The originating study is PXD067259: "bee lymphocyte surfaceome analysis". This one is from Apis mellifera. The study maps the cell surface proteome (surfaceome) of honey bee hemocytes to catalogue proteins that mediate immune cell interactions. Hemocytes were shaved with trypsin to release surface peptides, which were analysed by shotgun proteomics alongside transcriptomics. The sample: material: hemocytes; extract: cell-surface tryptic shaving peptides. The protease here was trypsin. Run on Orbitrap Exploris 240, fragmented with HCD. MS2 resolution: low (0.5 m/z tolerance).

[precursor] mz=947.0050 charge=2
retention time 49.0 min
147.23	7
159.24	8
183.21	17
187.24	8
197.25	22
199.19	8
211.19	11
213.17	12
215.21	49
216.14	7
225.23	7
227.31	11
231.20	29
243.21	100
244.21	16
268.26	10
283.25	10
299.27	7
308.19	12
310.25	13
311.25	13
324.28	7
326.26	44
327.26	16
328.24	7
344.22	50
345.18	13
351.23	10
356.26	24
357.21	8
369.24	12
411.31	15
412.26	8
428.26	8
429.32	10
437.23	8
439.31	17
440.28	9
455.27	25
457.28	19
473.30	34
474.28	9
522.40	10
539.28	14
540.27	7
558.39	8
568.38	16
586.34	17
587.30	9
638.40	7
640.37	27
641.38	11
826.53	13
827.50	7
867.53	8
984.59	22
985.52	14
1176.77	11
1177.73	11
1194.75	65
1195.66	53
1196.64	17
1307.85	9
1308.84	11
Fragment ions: y1 +K at 147.23, y2 +Y at 310.25, y3 +T at 411.31, y4 +Q at 539.28, y5 +T at 640.37, y6 +W at 826.53, y8 +GT at 984.59, y10 +PI at 1194.75, y11 +L at 1307.85, b2 +IE at 243.21, b3 +I at 356.26, b4 +T at 457.28, b5 +E at 586.34, y4-17 at 522.40, b2-18 at 225.23, b4-18 at 439.31, b5-18 at 568.38, a2 at 215.21, a4 at 429.32, a5 at 558.39, imm W at 159.24, b3 iso1 at 357.21, y4 iso1 at 540.27, y5 iso1 at 641.38, y6 iso1 at 827.50, y8 iso1 at 985.52, y10 iso1 at 1195.66
Ranking:
1) IEITELPIGTWTQTYK, probability 99%
Molecular formula: C88H137N19O27 | Mass error: +1.2 ppm | Share of listed intensity explained: 52% | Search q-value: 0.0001 | Protein's organism: Apis mellifera | Precursor neutral mass: 1891.995 Da